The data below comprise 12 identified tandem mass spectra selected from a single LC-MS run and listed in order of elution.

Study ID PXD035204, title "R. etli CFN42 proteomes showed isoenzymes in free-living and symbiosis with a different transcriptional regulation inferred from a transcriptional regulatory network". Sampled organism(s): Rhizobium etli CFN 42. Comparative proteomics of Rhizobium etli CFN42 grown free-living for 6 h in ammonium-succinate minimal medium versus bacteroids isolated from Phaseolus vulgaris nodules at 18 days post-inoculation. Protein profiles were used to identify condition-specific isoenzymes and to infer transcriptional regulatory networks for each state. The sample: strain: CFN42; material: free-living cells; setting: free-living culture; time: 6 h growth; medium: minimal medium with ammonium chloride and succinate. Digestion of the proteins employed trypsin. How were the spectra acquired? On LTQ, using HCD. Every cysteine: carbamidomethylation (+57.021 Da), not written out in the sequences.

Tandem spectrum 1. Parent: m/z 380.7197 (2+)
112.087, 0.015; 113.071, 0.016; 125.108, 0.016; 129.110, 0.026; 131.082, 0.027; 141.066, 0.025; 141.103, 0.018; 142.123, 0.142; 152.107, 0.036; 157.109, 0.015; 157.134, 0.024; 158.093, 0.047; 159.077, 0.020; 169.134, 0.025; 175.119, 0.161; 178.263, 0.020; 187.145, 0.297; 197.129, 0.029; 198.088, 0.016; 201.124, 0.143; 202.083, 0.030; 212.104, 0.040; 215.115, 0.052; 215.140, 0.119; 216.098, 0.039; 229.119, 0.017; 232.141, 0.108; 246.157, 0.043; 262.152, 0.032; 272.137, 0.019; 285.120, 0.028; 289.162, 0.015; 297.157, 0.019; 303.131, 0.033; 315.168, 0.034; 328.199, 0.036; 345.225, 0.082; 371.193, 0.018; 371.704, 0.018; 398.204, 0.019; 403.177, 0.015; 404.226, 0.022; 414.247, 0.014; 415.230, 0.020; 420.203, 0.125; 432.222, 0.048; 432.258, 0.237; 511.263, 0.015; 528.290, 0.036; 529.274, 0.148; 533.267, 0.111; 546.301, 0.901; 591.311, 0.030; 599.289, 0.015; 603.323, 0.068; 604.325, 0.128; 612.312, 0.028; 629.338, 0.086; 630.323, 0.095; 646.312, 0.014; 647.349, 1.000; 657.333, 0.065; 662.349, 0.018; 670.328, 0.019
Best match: ITNSLGR
Certainty: 0.99
PTMs: none; Chemical formula: C31H57N11O11; Monoisotopic mass: 759.4239 Da; Share of listed intensity explained: 75%; Neutral mass: 759.425 Da
What each peak is:
175.119: y(1)
232.141: y(2)
345.225: y(3)
432.258: y(4)
546.301: y(5)
647.349: y(6)
215.140: b(2)
157.109: y(1)-H2O
158.093: y(1)-NH3
215.115: y(2)-NH3
328.199: y(3)-NH3
414.247: y(4)-H2O
415.230: y(4)-NH3
528.290: y(5)-H2O
529.274: y(5)-NH3
629.338: y(6)-H2O
630.323: y(6)-NH3
197.129: b(2)-H2O
398.204: b(4)-H2O
187.145: a(2)
198.088: int TN-H2O
201.124: int SL
202.083: int NS
216.098: int TN
285.120: int TNS-H2O
297.157: int NSL-H2O
303.131: int TNS
315.168: int NSL
112.087: imm. R-NH3

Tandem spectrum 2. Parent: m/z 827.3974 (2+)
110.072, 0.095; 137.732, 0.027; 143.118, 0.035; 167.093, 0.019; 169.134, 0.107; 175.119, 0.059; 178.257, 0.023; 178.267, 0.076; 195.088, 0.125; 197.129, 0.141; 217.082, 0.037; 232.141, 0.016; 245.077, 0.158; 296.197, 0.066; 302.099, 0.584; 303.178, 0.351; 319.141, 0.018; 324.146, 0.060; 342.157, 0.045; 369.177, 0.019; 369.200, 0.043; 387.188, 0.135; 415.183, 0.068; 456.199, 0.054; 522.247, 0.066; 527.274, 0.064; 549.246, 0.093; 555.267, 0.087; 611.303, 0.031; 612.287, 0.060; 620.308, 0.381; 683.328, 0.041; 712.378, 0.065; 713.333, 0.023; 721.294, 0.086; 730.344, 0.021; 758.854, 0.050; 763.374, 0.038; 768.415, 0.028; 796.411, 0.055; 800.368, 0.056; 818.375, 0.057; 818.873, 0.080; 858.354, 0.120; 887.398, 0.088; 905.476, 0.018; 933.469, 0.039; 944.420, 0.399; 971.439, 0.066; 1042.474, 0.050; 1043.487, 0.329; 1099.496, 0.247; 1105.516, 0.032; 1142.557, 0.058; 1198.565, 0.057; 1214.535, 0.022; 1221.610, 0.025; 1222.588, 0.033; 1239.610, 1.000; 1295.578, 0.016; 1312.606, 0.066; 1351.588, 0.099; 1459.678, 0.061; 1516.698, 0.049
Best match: DEGIPVVGSSTGGEHGR
Certainty: 0.99
PTMs: none; Chemical formula: C67H108N22O27; Monoisotopic mass: 1652.7754 Da; Share of listed intensity explained: 63%; Neutral mass: 1652.780 Da
What each peak is:
175.119: y(1)
232.141: y(2)
369.200: y(3)
555.267: y(5)
612.287: y(6)
713.333: y(7)
800.368: y(8)
887.398: y(9)
944.420: y(10)
1043.487: y(11)
522.247: y(11)++
1142.557: y(12)
1239.610: y(13)
620.308: y(13)++
245.077: b(2)
302.099: b(3)
415.183: b(4)
611.303: b(6)
1221.610: y(13)-H2O
1222.588: y(13)-NH3
217.082: a(2)
387.188: a(4)
169.134: int PV-CO
197.129: int PV
296.197: int PVV
110.072: imm. H
Likely interfering peptide: HGFNVGALHGDMDQR, charge 2, m/z 827.38; its peaks: b(2) 195.088, y(2) 303.178, b(3) 342.157, b(4) 456.199, y(4) 549.246, b(7) 683.328, y(6) 721.294, b(8) 796.411, y(7) 858.354, b(9) 933.469, y(8) 971.439, y(9) 1042.474, y(10) 1099.496, b(11) 1105.516, y(11) 1198.565, y(12) 1312.606, b(13) 1351.588, y(13) 1459.678, y(14) 1516.698

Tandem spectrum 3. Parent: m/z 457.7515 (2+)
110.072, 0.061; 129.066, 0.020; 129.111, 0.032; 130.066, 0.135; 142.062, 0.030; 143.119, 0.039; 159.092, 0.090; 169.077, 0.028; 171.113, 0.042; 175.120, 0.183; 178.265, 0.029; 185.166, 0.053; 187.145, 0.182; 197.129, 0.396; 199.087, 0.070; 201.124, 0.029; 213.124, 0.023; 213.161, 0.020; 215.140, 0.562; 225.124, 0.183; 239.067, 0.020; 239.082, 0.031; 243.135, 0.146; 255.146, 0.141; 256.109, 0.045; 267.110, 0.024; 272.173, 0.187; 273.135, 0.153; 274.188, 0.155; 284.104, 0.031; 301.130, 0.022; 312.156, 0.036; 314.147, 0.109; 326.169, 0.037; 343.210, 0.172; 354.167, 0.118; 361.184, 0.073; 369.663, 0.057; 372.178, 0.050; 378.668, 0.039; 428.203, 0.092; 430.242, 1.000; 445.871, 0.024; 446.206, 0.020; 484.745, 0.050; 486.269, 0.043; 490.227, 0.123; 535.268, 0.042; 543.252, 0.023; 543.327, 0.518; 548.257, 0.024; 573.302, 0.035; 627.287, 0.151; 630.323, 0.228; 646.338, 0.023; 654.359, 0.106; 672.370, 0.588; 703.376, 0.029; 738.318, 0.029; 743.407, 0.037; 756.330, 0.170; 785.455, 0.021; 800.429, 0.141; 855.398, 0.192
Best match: ELEISAPR
Certainty: 0.99
PTMs: none; Chemical formula: C39H67N11O14; Monoisotopic mass: 913.4869 Da; Share of listed intensity explained: 53%; Neutral mass: 913.488 Da
What each peak is:
175.120: y(1)
272.173: y(2)
343.210: y(3)
430.242: y(4)
543.327: y(5)
672.370: y(6)
785.455: y(7)
243.135: b(2)
372.178: b(3)
255.146: y(2)-NH3
654.359: y(6)-H2O
225.124: b(2)-H2O
354.167: b(3)-H2O
215.140: a(2)
201.124: int IS
Likely interfering peptide: NWTIVEHEADR, charge 3, m/z 457.22; its peaks: b(2) 301.130, y(3) 361.184, y(4) 490.227, y(5) 627.287, y(6) 756.330, y(7) 855.398

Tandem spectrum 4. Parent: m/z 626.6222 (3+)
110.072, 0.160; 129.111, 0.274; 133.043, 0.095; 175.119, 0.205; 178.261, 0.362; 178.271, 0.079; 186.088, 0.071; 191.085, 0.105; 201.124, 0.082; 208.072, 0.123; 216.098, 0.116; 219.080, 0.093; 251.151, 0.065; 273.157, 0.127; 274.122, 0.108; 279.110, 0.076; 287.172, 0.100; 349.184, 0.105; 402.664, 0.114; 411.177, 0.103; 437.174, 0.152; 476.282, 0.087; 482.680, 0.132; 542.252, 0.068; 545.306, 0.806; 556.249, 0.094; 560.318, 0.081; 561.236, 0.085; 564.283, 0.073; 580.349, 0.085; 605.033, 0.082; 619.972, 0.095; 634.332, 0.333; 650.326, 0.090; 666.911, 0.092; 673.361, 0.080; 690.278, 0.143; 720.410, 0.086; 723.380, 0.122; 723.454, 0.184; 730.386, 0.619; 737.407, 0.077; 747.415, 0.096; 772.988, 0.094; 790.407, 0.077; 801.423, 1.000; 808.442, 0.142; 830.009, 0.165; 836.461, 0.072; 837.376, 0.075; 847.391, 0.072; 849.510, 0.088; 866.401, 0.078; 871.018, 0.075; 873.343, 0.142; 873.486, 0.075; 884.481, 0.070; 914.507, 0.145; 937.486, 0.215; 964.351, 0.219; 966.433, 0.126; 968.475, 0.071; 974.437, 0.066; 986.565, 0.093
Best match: LCESAENCIAGQPVSSR
Certainty: 0.99
PTMs: only the fixed ones; Chemical formula: C74H124N24O29S2; Monoisotopic mass: 1876.8407 Da; Share of listed intensity explained: 39%; Neutral mass: 1876.845 Da
What each peak is:
175.119: y(1)
349.184: y(3)
545.306: y(5)
273.157: y(5)++
673.361: y(6)
730.386: y(7)
801.423: y(8)
914.507: y(9)
274.122: b(2)
561.236: b(5)
690.278: b(6)
964.351: b(8)
133.043: imm. C(cam)

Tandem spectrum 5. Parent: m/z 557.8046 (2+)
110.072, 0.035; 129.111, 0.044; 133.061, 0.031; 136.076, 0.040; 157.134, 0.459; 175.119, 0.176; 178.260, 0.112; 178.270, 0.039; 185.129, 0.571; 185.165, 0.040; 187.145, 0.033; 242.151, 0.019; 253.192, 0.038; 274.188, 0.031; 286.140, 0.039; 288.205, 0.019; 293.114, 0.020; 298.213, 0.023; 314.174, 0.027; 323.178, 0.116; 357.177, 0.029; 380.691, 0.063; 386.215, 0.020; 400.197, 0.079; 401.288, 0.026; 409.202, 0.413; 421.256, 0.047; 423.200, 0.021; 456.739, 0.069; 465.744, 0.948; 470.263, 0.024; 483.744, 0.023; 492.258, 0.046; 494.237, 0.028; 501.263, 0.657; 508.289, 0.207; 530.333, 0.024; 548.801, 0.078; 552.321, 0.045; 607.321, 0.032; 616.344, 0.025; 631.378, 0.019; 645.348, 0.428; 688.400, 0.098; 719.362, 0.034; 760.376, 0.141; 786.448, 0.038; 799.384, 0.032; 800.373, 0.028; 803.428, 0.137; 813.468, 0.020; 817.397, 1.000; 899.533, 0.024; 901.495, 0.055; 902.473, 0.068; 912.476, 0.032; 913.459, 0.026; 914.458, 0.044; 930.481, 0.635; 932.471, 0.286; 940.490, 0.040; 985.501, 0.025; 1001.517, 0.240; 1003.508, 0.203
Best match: IAIGDHSFVR
Certainty: 0.99
PTMs: none; Chemical formula: C50H79N15O14; Monoisotopic mass: 1113.5931 Da; Share of listed intensity explained: 80%; Neutral mass: 1113.595 Da
What each peak is:
175.119: y(1)
274.188: y(2)
421.256: y(3)
508.289: y(4)
645.348: y(5)
323.178: y(5)++
760.376: y(6)
380.691: y(6)++
817.397: y(7)
409.202: y(7)++
930.481: y(8)
465.744: y(8)++
1001.517: y(9)
501.263: y(9)++
185.129: b(2)
298.213: b(3)
470.263: b(5)
607.321: b(6)
940.490: b(9)
314.174: y(5)-H2O++
799.384: y(7)-H2O
800.373: y(7)-NH3
400.197: y(7)-H2O++
912.476: y(8)-H2O
913.459: y(8)-NH3
456.739: y(8)-H2O++
492.258: y(9)-H2O++
157.134: a(2)
548.801: p-H2O++
242.151: int AIG
286.140: int IGD
357.177: int AIGD
423.200: int IGDH
110.072: imm. H
Likely interfering peptide: IAEDGTEIIR, charge 2, m/z 558.80; its peaks: y(2) 288.205, y(3) 401.288, y(4) 530.333, y(5) 631.378, y(6) 688.400, y(7) 803.428, y(8) 932.471, y(9) 1003.508

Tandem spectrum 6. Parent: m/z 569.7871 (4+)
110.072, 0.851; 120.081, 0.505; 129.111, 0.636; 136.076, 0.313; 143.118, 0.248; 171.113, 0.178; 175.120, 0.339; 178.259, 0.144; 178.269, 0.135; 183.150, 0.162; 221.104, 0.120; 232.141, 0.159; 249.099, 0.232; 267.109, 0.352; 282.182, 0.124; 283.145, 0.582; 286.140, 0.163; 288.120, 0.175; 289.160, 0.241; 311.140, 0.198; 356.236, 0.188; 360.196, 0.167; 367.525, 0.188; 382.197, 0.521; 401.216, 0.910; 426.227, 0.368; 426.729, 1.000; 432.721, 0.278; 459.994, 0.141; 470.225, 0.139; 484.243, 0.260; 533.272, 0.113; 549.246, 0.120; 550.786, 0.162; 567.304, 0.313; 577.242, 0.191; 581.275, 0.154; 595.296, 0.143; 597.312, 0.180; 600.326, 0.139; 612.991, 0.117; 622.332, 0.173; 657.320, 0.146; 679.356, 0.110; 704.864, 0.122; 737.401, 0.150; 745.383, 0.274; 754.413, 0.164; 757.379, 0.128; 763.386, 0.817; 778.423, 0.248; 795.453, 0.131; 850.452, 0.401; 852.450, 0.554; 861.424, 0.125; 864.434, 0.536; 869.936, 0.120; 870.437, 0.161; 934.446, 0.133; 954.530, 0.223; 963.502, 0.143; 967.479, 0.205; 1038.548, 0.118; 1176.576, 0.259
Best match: FYEHPIFLEHVTPAGHPER
Certainty: 0.99
PTMs: none; Chemical formula: C107H150N28O28; Monoisotopic mass: 2275.1174 Da; Share of listed intensity explained: 57%; Neutral mass: 2275.119 Da
What each peak is:
175.120: y(1)
401.216: y(3)
595.296: y(5)
763.386: y(7)
382.197: y(7)++
864.434: y(8)
432.721: y(8)++
963.502: y(9)
550.786: y(10)++
367.525: y(10)+++
745.383: y(13)++
850.452: y(15)++
567.304: y(15)+++
612.991: y(16)+++
459.994: y(16)++++
311.140: b(2)
577.242: b(4)
934.446: b(7)
1176.576: b(9)
657.320: b(10)++
757.379: b(12)++
869.936: b(15)++
283.145: a(2)
549.246: a(4)
249.099: int EH-H2O
267.109: int EH
737.401: int PIFLEH
110.072: imm. H
120.081: imm. F
136.076: imm. Y
870.437: b(15)++ isotope

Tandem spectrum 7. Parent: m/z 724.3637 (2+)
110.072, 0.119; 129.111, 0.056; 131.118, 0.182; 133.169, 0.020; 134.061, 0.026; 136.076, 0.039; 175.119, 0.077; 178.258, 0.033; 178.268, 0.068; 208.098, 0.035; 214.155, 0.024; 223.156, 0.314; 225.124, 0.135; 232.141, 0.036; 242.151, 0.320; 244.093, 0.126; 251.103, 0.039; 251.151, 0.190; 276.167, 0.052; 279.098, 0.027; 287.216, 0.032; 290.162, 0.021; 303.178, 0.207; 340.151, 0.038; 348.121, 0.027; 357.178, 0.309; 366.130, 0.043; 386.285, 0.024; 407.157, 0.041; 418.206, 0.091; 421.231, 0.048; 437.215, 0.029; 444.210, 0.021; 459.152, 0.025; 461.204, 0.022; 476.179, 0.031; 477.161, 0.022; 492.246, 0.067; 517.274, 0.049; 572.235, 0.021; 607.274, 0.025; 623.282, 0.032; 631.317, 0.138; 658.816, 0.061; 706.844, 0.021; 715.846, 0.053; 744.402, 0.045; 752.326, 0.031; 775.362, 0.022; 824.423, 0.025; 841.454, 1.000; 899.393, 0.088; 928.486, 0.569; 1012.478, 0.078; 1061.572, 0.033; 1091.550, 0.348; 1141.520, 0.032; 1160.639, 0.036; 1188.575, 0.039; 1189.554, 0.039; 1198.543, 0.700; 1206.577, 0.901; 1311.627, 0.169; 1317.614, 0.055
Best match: LQDYSPINVDAGR
Certainty: 0.99
PTMs: none; Chemical formula: C62H98N18O22; Monoisotopic mass: 1446.7103 Da; Share of listed intensity explained: 65%; Neutral mass: 1446.713 Da
What each peak is:
175.119: y(1)
232.141: y(2)
303.178: y(3)
418.206: y(4)
517.274: y(5)
631.317: y(6)
744.402: y(7)
841.454: y(8)
421.231: y(8)++
928.486: y(9)
1091.550: y(10)
1206.577: y(11)
242.151: b(2)
357.178: b(3)
607.274: b(5)
824.423: y(8)-NH3
1188.575: y(11)-H2O
1189.554: y(11)-NH3
1317.614: y(12)-NH3
658.816: y(12)-H2O++
225.124: b(2)-NH3
340.151: b(3)-NH3
214.155: a(2)
715.846: p-NH3++
244.093: int QD
251.103: int YS
279.098: int DY
348.121: int DYS-H2O
366.130: int DYS
407.157: int QDY
136.076: imm. Y

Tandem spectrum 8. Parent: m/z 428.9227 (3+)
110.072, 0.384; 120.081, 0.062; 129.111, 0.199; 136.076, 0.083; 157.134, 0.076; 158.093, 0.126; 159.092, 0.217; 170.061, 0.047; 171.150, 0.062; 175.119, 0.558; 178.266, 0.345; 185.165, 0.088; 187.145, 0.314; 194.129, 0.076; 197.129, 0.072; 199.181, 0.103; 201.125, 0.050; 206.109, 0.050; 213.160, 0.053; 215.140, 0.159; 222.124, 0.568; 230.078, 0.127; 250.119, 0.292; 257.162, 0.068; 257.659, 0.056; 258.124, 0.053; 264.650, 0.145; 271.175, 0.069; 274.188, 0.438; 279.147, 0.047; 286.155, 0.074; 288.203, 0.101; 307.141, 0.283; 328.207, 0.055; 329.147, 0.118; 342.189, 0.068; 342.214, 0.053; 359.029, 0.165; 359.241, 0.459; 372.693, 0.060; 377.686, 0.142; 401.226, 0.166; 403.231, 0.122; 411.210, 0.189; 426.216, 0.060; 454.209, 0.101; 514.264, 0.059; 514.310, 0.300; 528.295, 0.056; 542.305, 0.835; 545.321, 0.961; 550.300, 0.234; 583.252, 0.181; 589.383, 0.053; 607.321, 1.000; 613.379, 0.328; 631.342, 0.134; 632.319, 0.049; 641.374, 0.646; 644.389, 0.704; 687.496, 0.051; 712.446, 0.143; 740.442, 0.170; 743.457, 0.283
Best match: RGQSLVVWAIR
Certainty: 0.99
PTMs: none; Chemical formula: C58H97N19O14; Monoisotopic mass: 1283.7462 Da; Share of listed intensity explained: 51%; Neutral mass: 1283.746 Da
What each peak is:
175.119: y(1)
288.203: y(2)
359.241: y(3)
545.321: y(4)
644.389: y(5)
743.457: y(6)
342.189: b(3)
542.305: b(5)
641.374: b(6)
740.442: b(7)
158.093: y(1)-NH3
271.175: y(2)-NH3
342.214: y(3)-NH3
528.295: y(4)-NH3
264.650: y(4)-NH3++
411.210: b(4)-H2O
206.109: b(4)-H2O++
514.310: a(5)
613.379: a(6)
712.446: a(7)
185.165: int LV-CO
201.125: int SL
213.160: int LV
258.124: int WA
286.155: int VW
159.092: imm. W

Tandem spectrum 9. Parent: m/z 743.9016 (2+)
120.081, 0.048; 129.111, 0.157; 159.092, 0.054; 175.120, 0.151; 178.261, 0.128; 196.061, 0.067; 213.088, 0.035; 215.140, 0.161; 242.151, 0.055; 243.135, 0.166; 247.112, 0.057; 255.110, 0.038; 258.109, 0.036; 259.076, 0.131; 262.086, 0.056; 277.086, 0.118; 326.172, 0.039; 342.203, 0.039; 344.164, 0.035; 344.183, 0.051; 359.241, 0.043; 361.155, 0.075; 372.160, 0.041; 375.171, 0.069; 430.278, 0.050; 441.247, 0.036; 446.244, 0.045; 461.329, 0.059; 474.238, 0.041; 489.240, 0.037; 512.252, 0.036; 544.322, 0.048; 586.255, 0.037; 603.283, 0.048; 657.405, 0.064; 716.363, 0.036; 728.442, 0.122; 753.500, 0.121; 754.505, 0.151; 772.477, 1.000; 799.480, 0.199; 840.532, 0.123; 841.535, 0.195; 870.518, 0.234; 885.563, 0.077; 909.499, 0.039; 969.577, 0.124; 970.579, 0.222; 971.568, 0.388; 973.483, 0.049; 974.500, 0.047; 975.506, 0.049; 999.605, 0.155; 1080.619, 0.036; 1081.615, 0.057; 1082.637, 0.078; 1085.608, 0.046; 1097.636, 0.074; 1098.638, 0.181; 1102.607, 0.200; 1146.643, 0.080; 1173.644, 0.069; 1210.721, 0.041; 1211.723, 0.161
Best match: EM[Oxidation]IQESPILAAIR
Certainty: 0.99
PTMs: oxidation on M2; Chemical formula: C64H111N17O21S; Monoisotopic mass: 1485.7861 Da; Share of listed intensity explained: 16%; Neutral mass: 1485.789 Da
What each peak is:
175.120: y(1)
359.241: y(3)
430.278: y(4)
753.500: y(7)
840.532: y(8)
969.577: y(9)
1097.636: y(10)
1210.721: y(11)
277.086: b(2)
213.088: b(2)-CH4SO
259.076: b(2)-H2O
326.172: b(3)-CH4SO
372.160: b(3)-H2O

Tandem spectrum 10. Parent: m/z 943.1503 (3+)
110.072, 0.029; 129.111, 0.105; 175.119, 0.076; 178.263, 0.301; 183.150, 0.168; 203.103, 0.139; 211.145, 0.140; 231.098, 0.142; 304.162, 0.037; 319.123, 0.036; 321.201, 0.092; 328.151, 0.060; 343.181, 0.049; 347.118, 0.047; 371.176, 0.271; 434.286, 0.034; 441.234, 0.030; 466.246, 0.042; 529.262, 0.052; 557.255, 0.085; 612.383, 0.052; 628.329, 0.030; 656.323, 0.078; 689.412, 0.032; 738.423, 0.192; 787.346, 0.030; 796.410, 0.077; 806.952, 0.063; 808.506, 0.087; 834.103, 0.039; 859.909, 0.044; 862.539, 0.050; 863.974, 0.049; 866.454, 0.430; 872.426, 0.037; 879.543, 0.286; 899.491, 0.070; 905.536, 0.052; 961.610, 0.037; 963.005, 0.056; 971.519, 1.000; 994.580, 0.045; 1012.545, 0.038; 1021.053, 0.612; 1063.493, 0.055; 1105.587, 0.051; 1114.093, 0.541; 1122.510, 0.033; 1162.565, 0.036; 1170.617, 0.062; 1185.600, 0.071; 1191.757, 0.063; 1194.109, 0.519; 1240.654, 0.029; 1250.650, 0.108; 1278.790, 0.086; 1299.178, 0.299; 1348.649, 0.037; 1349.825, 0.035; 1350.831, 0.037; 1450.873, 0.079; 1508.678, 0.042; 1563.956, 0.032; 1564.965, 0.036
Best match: TEPLCWVGSANHPIRDDAPVPLAVGR
Certainty: 0.99
PTMs: only the fixed ones; Chemical formula: C124H195N37O37S; Monoisotopic mass: 2826.4235 Da; Share of listed intensity explained: 77%; Neutral mass: 2826.429 Da
What each peak is:
175.119: y(1)
612.383: y(6)
808.506: y(8)
879.543: y(9)
738.423: y(14)++
806.952: y(15)++
863.974: y(16)++
899.491: y(17)++
971.519: y(19)++
1021.053: y(20)++
1114.093: y(21)++
1194.109: y(22)++
1250.650: y(23)++
834.103: y(23)+++
1299.178: y(24)++
866.454: y(24)+++
231.098: b(2)
328.151: b(3)
441.234: b(4)
787.346: b(6)
963.005: y(19)-NH3++
1012.545: y(20)-NH3++
1105.587: y(21)-NH3++
1185.600: y(22)-NH3++
203.103: a(2)
183.150: int PL-CO
211.145: int PL
319.123: int CW-CO
347.118: int CW
371.176: int PLC
557.255: int PLCW
656.323: int PLCWV
110.072: imm. H

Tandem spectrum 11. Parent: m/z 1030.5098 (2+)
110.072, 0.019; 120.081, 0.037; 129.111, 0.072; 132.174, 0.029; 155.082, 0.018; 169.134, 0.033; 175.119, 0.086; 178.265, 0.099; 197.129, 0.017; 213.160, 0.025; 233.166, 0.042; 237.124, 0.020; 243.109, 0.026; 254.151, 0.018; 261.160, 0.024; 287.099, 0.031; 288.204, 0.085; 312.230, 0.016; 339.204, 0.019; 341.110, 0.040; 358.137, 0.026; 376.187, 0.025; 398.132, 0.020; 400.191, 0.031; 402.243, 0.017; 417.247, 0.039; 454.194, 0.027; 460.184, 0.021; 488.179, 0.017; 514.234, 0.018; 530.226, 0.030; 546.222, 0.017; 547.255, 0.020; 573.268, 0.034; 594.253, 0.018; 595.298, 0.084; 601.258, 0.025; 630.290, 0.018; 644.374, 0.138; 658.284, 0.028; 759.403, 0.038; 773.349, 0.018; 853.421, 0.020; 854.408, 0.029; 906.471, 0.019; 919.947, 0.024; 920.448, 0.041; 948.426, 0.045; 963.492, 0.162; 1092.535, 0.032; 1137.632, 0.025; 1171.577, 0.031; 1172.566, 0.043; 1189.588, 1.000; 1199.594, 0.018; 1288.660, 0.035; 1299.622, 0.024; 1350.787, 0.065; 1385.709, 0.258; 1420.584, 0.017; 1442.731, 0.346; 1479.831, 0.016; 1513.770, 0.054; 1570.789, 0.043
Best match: LFDNGAGPVPEGFDNIEIR
Certainty: 0.99
PTMs: none; Chemical formula: C92H138N24O30; Monoisotopic mass: 2059.0011 Da; Share of listed intensity explained: 78%; Neutral mass: 2059.005 Da
What each peak is:
175.119: y(1)
288.204: y(2)
417.247: y(3)
644.374: y(5)
759.403: y(6)
906.471: y(7)
963.492: y(8)
1092.535: y(9)
1189.588: y(10)
595.298: y(10)++
1288.660: y(11)
1385.709: y(12)
1442.731: y(13)
1513.770: y(14)
1570.789: y(15)
261.160: b(2)
376.187: b(3)
547.255: b(5)
1171.577: y(10)-H2O
1172.566: y(10)-NH3
530.226: b(5)-NH3
601.258: b(6)-NH3
658.284: b(7)-NH3
853.421: b(9)-H2O
854.408: b(9)-NH3
233.166: a(2)
155.082: int GP
169.134: int PV-CO
197.129: int PV
243.109: int NGA
254.151: int GPV
287.099: int DNG
358.137: int DNGA
546.222: int PEGFD
120.081: imm. F

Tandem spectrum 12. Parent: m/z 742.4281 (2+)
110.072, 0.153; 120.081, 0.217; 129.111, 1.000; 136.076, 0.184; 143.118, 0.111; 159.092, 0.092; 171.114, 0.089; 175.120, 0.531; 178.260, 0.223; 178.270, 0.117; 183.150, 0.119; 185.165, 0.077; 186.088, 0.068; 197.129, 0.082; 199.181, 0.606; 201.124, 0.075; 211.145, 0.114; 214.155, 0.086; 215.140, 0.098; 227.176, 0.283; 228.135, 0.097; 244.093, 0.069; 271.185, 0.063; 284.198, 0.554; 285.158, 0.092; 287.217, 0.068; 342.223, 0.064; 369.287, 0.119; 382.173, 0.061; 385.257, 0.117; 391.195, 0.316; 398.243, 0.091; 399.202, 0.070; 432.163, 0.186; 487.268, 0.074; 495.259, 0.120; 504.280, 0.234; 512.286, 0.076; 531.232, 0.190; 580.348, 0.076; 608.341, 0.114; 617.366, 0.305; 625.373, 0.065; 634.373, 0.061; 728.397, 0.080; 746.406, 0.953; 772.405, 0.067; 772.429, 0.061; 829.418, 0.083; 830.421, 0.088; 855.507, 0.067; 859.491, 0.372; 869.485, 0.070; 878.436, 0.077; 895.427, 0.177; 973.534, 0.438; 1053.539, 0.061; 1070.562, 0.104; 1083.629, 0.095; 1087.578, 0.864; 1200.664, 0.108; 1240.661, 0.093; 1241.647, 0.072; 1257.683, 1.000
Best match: LLGLNNIELITDR
Certainty: 0.99
PTMs: none; Chemical formula: C65H114N18O21; Monoisotopic mass: 1482.8406 Da; Share of listed intensity explained: 62%; Neutral mass: 1482.842 Da
What each peak is:
175.120: y(1)
391.195: y(3)
504.280: y(4)
617.366: y(5)
746.406: y(6)
859.491: y(7)
973.534: y(8)
487.268: y(8)++
1087.578: y(9)
1200.664: y(10)
1257.683: y(11)
227.176: b(2)
284.198: b(3)
625.373: b(6)
728.397: y(6)-H2O
1240.661: y(11)-NH3
608.341: b(6)-NH3
199.181: a(2)
143.118: int LG-CO
171.114: int LG
197.129: int IT-H2O
215.140: int IT
228.135: int LN
285.158: int GLN
398.243: int LGLN
399.202: int GLNN